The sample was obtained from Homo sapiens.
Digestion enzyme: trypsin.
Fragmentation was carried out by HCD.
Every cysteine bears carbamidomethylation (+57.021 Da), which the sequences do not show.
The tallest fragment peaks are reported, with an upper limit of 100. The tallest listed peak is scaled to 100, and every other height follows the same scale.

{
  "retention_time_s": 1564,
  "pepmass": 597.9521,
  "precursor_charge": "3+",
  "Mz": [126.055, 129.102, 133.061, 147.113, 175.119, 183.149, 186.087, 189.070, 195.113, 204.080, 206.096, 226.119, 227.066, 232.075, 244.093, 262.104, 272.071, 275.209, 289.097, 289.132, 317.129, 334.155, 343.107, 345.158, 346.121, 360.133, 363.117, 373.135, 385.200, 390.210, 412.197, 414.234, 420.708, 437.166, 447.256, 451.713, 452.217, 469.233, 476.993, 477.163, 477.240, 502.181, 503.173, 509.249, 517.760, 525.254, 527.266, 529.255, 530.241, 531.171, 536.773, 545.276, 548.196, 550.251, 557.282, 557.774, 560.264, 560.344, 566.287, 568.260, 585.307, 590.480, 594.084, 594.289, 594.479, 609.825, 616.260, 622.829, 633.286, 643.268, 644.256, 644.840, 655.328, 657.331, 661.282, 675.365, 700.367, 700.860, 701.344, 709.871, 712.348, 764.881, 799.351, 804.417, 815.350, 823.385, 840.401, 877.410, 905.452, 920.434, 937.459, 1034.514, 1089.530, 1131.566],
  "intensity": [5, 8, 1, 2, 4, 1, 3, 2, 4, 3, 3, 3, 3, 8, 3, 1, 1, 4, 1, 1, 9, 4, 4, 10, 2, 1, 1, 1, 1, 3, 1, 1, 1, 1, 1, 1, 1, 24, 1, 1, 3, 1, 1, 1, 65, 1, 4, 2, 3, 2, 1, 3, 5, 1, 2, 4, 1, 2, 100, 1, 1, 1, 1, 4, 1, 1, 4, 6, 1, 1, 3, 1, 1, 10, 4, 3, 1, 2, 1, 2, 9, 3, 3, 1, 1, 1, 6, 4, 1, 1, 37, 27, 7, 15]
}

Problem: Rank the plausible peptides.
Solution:
  MGQCALPPPQGQHSGAR | confident

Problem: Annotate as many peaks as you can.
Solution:
566.287  y11^2
517.760  y10^2
937.459  y9
1034.514  y10
469.233  y9^2
1131.566  y11
345.158  int(CAL)
712.348  y7
317.129  b3
232.075  int(CA)
840.401  y8
622.829  y12^2
548.196  b5
195.113  int(PP)
557.774  y11-NH3^2
527.266  y5
661.282  b6
175.119  y1
390.210  y4
226.119  int(PQ)
644.256  b6-NH3
186.087  int(GQ)
204.080  int(CA-CO)
531.171  b5-NH3
189.070  b2
557.282  y11-H2O^2
346.121  int(GQC)
420.708  y8^2
412.197  y8-NH3^2
289.097  int(QC)
477.163  b4
633.286  a6
920.434  y9-NH3
655.328  y6
823.385  y8-NH3
360.133  int(QCA)
289.132  a3
643.268  b6-H2O

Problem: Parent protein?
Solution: Structure-specific endonuclease subunit SLX4 (SLX4, Q8IY92), residues 923 to 939.